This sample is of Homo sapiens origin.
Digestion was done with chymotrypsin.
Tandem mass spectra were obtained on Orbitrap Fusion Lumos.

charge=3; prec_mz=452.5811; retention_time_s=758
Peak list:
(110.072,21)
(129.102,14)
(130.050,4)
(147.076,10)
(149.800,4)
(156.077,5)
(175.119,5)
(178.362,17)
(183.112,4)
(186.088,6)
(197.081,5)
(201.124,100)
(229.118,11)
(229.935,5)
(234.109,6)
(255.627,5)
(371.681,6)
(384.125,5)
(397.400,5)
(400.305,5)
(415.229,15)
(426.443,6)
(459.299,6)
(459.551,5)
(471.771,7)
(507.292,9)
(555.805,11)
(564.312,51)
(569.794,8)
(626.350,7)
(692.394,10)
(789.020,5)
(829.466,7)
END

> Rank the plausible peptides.
#1 DLNALHKTTKSQ	high, 99%

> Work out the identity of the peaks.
{"110.072": "imm H", "130.050": "y1-NH3", "147.076": "y1", "186.088": "int(NA)", "201.124": "a2", "229.118": "b2", "234.109": "y2", "415.229": "y7²⁺", "471.771": "y8²⁺", "507.292": "y9²⁺", "555.805": "y10-NH3²⁺", "564.312": "y10²⁺", "692.394": "y6", "829.466": "y7"}